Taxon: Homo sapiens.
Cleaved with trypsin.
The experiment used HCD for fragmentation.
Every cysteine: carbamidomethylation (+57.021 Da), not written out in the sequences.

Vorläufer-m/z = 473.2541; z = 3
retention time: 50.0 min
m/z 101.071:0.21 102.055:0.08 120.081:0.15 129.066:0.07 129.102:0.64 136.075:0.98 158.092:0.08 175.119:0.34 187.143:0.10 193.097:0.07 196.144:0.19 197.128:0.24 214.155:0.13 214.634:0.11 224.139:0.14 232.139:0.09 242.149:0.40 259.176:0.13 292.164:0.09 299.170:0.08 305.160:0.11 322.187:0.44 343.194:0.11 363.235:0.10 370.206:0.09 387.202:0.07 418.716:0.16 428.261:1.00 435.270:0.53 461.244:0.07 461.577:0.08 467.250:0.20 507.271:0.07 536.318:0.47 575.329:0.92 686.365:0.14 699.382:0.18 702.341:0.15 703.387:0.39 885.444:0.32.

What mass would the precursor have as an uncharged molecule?
Neutral mass: 1416.740 Da; formula: (m/z − 1.00728) × 3.

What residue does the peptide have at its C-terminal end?
That is arginine (R).

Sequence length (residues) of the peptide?
The peptide has 11 residues.

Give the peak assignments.
101.07 (a1); 102.06 (Imm-E); 120.08 (Imm-F); 136.08 (Imm-Y); 158.09 (y1-NH3); 175.12 (y1); 214.16 (a2); 224.14 (b2-H2O); 242.15 (b2); 292.16 (internal YK); 305.16 (y2-NH3); 322.19 (y2); 387.20 (b3-H2O); 435.27 (y3); 467.25 (precursor-H2O+++); 507.27 (y8++); 536.32 (y4); 699.38 (y5); 702.34 (b6-NH3); 885.44 (y7)

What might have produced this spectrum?
QLYKGEYTIFR [99%]

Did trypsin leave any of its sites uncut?
The enzyme failed to cut after K4, giving a count of 1.